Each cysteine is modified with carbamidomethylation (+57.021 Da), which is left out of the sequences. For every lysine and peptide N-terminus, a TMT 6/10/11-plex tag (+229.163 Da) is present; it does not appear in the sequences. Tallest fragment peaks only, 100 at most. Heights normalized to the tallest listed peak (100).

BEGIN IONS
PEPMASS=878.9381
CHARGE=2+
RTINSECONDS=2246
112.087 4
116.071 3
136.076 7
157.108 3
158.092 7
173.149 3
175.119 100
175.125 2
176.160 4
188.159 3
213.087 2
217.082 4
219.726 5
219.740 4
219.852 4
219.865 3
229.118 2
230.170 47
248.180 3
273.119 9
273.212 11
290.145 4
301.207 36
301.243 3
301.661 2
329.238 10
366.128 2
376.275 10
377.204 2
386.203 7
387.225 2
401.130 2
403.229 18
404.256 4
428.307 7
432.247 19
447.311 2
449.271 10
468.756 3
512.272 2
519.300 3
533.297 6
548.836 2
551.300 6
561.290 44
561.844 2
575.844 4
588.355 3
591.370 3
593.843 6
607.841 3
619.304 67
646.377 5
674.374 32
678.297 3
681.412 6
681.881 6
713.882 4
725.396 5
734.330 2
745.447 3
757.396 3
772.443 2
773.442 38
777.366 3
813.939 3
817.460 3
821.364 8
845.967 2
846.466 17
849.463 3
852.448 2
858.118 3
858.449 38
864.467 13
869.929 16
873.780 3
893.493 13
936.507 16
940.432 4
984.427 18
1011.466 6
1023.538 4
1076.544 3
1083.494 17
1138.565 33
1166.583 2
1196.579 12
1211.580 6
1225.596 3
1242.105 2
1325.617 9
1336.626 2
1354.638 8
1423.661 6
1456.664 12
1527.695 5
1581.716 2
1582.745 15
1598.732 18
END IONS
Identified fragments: imm. R-NH3 = 112.087, imm. Y = 136.076, y1-H2O+ = 157.108, y1-NH3+ = 158.092, y1+ = 175.119, internal SE = 217.082, internal LD = 229.118, whole tag = 230.170, y2-NH3+ = 273.119, a1+ = 273.212, y2+ = 290.145, b1+ = 301.207, internal YSD = 366.128, y3-NH3+ = 386.203, y3+ = 403.229, a2+ = 404.256, b2+ = 432.247, a3+ = 533.297, b3+ = 561.290, y5+ = 619.304, a4+ = 646.377, b4+ = 674.374, y6+ = 734.330, a5+ = 745.447, b5+ = 773.442, y7+ = 821.364, parent-H2O++ = 869.929, b6+ = 936.507, y8+ = 984.427, b7+ = 1023.538, y9+ = 1083.494, b8+ = 1138.565, y10+ = 1196.579, b9+ = 1225.596, y11+ = 1325.617, b10-H2O+ = 1336.626, b10+ = 1354.638, y12+ = 1456.664, b12+ = 1582.745
Sequence: AMEIVYSDSELDR
Conf.: 99%
Modified residues: only the fixed ones
Formula: C72[13C]4H122N17[15N]O27S
Calculated mass: 1755.8552 Da
Precursor error: +3.7 ppm
Explained intensity: 68%
Bonds covered: 12 of 12
Taxon: Oceanidesulfovibrio marinus
Precursor neutral mass: 1755.862 Da
Residues whose order the peaks leave open: none
Probable second peptide in the scan: VLRPSDGM[Oxidation]IPDSIAYVQCAGSR, charge 3, m/z 879.79; its peaks: y6+ = 678.297, y7+ = 777.366, y8+ = 940.432, y9+ = 1011.466, y11+ = 1211.580, y13+ = 1423.661

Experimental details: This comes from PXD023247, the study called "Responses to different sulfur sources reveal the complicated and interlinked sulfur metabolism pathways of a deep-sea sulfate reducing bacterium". Sampled organism(s): Oceanidesulfovibrio marinus. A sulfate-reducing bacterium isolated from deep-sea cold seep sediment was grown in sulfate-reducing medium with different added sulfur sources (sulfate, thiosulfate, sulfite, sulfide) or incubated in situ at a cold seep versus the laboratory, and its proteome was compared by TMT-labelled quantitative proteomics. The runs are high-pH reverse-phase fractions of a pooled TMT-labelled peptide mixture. Protease: trypsin. How were the spectra acquired? On Q Exactive Plus, using HCD.